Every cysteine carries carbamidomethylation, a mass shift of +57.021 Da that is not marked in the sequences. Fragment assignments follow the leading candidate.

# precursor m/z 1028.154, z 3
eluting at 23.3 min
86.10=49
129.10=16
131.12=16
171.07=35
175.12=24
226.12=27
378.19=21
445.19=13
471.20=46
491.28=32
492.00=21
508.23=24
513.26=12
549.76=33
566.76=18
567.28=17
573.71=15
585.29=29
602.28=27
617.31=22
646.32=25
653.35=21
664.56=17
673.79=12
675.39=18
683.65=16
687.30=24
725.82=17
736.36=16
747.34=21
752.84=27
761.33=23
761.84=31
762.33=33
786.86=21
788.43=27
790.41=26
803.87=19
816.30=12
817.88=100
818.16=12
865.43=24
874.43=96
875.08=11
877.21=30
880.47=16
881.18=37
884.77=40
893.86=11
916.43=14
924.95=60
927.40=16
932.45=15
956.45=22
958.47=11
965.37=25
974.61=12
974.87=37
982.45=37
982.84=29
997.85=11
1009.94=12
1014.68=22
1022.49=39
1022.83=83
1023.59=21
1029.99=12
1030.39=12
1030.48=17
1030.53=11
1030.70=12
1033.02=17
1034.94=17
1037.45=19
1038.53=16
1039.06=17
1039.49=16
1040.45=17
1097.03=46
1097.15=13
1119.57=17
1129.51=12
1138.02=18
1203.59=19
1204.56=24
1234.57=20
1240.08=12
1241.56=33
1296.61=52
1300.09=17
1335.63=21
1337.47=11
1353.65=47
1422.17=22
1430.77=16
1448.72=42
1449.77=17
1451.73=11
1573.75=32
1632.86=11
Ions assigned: immonium L/I = 86.10, y1-H2O = 129.10, int(LTDD) = 445.19, b8-H2O++ = 508.23, b9++ = 566.76, b10++ = 602.28, b11-NH3++ = 673.79, y6 = 675.39, b12++ = 725.82, b6 = 736.36, b13-NH3++ = 752.84, b13++ = 761.33, b13++ M+1 = 761.84, b13++ M+2 = 762.33, y7 = 790.41, b14++ = 817.88, b15-H2O++ = 865.43, b15++ = 874.43, b16-NH3++ = 916.43, b16++ = 924.95, b17++ = 982.45, precursor-NH3+++ = 1022.49, precursor-NH3+++ M+1 = 1022.83, y10 = 1119.57, b20-H2O++ = 1138.02, b10 = 1203.59, b21++ = 1204.56, b22++ = 1240.08, b23++ = 1296.61, y12 = 1335.63, y13 = 1448.72, y15 = 1632.86
Best candidate: LQDKNHCHVACSALLTDDLTDAIICAK [99%]
Modifications: only the fixed ones; Molecular formula: C128H212N38O44S3; Theoretical neutral mass: 3081.4682 Da; Measured neutral mass: 3081.440 Da; Residues the ladder does not order: L1-H6, C7-V9, C11-S12, D18-T20, I24-K27

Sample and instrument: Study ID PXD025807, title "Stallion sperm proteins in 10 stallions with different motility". Material from Equus caballus was analysed. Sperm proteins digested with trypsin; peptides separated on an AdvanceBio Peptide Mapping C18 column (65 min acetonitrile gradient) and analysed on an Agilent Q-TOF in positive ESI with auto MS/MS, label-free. Sample conditions: material: spermatozoa; method: reversed-phase UHPLC, positive ESI, Q-TOF, auto MS/MS, label-free. Proteolysis: trypsin. These are CID spectra.